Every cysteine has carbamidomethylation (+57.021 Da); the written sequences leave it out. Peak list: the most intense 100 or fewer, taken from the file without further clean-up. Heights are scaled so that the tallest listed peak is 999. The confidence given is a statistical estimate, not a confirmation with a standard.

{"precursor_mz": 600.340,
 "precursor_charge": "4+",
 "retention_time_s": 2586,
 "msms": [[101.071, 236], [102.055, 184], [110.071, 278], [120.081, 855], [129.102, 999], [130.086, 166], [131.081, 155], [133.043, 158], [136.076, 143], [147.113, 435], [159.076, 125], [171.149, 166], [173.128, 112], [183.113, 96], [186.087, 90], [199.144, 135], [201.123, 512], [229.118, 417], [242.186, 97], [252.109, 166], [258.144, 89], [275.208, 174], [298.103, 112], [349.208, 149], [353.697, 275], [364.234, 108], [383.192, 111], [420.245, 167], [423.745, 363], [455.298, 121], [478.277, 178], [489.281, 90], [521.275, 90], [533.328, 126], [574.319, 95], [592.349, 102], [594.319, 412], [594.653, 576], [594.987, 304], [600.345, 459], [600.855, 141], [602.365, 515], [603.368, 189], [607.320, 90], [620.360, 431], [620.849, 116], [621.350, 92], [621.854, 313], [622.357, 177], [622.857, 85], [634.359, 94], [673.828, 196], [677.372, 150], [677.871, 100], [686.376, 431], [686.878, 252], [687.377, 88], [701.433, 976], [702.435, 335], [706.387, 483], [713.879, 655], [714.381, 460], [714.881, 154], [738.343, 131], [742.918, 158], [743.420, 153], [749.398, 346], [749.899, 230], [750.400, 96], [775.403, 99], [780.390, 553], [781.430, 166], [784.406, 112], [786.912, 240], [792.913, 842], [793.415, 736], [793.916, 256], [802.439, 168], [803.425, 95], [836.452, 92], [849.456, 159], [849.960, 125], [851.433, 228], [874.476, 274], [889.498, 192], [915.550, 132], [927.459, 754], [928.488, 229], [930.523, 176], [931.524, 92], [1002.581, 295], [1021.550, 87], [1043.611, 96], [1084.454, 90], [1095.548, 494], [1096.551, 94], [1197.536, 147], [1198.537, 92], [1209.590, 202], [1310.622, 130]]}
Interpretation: NKVIFVISAGETSHLDGEILKK, high
Elemental formula: C108H180N28O33
Monoisotopic mass: 2397.3268 Da
Backbone bonds with an ion: 11 of 21
Labelled peaks: 102.06 (immonium E) | 110.07 (immonium H) | 120.08 (immonium F) | 129.10 (y1-18) | 130.09 (y1-17) | 147.11 (y1) | 275.21 (y2) | 455.30 (b4) | 602.37 (b5) | 603.37 (b5 isotope) | 620.85 (y11^2+) | 621.35 (y11^2+ isotope) | 686.38 (y19^3+) | 701.43 (b6) | 702.44 (b6 isotope) | 713.88 (y13^2+) | 714.38 (y13^2+ isotope) | 714.88 (y13^2+ 2nd isotope) | 749.40 (y14^2+) | 749.90 (y14^2+ isotope) | 750.40 (y14^2+ 2nd isotope) | 784.41 (y15-17^2+) | 792.91 (y15^2+) | 793.42 (y15^2+ isotope) | 793.92 (y15^2+ 2nd isotope) | 849.46 (y16^2+) | 849.96 (y16^2+ isotope) | 915.55 (y8)
Probably co-isolated: VELLHNPAFCSLATTK [z=3] - 229.12 (b2) | 349.21 (y3) | 420.25 (y4) | 533.33 (y5) | 592.35 (b5) | 620.36 (y6) | 706.39 (b6) | 780.39 (y7) | 874.48 (b8) | 927.46 (y8) | 1021.55 (b9) | 1095.55 (y10) | 1209.59 (y11)

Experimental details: This one is from Homo sapiens. The sample: material: right atrium biopsy; clinical group: mitral valve regurgitation; fraction: 5. Enzyme used for proteolysis: trypsin. Instrument used: Q Exactive. Fragmentation used: HCD.